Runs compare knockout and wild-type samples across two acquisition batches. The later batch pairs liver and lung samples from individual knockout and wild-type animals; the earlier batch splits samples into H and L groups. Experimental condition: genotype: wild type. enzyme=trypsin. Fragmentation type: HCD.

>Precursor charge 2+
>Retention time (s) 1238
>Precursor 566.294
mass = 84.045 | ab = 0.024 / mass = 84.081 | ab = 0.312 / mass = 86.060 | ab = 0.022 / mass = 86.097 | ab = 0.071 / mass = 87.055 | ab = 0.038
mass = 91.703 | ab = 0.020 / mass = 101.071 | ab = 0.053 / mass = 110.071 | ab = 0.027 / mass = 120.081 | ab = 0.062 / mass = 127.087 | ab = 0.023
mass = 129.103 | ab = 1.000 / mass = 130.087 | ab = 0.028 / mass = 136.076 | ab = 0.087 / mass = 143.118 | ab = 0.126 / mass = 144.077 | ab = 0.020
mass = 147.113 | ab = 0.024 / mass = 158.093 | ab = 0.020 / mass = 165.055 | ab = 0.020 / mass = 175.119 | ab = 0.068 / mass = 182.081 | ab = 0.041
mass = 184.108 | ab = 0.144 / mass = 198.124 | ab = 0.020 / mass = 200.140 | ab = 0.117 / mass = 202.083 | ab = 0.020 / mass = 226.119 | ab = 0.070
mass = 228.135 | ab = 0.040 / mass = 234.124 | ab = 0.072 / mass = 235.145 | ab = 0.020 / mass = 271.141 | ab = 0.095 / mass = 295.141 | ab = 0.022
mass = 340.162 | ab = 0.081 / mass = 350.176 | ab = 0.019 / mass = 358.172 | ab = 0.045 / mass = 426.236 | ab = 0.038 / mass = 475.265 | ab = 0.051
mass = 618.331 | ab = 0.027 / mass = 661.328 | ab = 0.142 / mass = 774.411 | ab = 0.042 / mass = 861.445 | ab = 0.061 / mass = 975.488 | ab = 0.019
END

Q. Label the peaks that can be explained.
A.
- 175.119: y1 +R
- 475.265: y4 +TAQ
- 661.328: y6 +GE
- 774.411: y7 +L
- 861.445: y8 +S
- 975.488: y9 +N
- 271.141: b2 +[+57.0215]-VN
- 358.172: b3 +S
- 158.093: y1-NH3
- 340.162: b3-H2O
- 129.103: a1
- 202.083: NS internal
- 84.045: E-H2O immonium
- 86.097: L/I immonium
- 87.055: N immonium
- 101.071: Q immonium

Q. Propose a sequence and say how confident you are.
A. [+57.0215]-VNSLGETAQR
Probability correct: 0.90
Lower-ranked matches: none

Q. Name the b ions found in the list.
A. b2 and b3.